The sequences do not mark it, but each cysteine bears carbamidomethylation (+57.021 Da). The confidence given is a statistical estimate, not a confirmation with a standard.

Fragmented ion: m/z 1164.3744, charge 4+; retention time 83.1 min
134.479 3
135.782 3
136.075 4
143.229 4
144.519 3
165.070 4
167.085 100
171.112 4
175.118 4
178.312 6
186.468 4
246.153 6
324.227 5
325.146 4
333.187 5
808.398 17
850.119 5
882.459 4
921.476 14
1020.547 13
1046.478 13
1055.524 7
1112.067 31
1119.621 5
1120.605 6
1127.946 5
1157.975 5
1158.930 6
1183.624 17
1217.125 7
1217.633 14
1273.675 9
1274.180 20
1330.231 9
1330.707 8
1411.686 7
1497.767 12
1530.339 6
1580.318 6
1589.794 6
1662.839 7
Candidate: YRGQYNTYPIKLFYTSNIPIILQSALVSNLYVISQM(+15.99)LSAR (confidence 90%)
Formula: C215H337N53O60S
Monoisotopic mass: 4653.4669 Da
Precursor mass error: +0.3 ppm
Backbone bonds with an ion: 14 of 39
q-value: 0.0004
Organism: Homo sapiens
Order taken from the database: Y1-Y8, P9-L12, F13-N17, P19-I20, Q23-L30, S34-L37
Assigned peaks:
* 1112.067 = b18^2
* 1274.180 = b21^2 isotope
* 1183.624 = y10
* 808.398 = y7
* 1217.633 = b20^2 isotope
* 921.476 = y8
* 1046.478 = b8
* 1020.547 = y9
* 1497.767 = b12
* 1330.231 = b22^2
* 1273.675 = b21^2
* 1217.125 = b20^2
* 1055.524 = b17^2
* 246.153 = y2
* 333.187 = y3
* 1157.975 = b30^3
* 1119.621 = y10-CH4SO
* 324.227 = internal-IPI
* 882.459 = y16-NH3^2
* 136.075 = immonium Y
* 175.118 = y1

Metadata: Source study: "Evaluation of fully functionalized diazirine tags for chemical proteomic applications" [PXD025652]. The sample material stems from Homo sapiens. Protein cleavage by trypsin. Spectra from Orbitrap Fusion Lumos, fragmentation method HCD.